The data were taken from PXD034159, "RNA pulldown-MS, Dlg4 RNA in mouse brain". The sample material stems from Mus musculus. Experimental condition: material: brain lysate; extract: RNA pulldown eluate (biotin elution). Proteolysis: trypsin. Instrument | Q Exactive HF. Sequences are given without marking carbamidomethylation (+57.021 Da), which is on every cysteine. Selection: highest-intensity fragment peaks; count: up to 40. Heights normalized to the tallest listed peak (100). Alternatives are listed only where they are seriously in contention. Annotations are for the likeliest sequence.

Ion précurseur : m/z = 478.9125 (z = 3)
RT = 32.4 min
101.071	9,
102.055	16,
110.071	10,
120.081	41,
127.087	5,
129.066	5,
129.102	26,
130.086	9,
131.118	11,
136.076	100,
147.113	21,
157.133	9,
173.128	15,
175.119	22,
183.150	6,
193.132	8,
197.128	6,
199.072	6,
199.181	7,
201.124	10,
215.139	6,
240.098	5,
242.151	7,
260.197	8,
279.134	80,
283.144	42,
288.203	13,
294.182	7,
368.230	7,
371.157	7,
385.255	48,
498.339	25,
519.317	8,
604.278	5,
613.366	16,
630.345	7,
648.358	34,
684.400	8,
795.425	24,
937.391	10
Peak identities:
- 175.119: y(1)+ +R
- 288.203: y(2)+ +I
- 385.255: y(3)+ +P
- 193.132: y(3)++
- 498.339: y(4)+ +L
- 613.366: y(5)+ +D
- 684.400: y(6)+ +A
- 937.391: b(8)+
- 368.230: y(3)-NH3+
- 604.278: b(5)-H2O+
- 101.071: Q immonium
- 102.055: E immonium
- 136.076: Y immonium
Ranking:
* KDYQSEADLPIR - confident
Modified residues: none
Formula: C62H99N17O22
Monoisotopic mass: 1433.7151 Da
Precursor error: +0.4 ppm
Share of listed intensity explained: 40%
Bonds covered: 6 of 11
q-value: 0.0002
Precursor neutral mass: 1433.716 Da
Order not shown by the fragments: K1-E6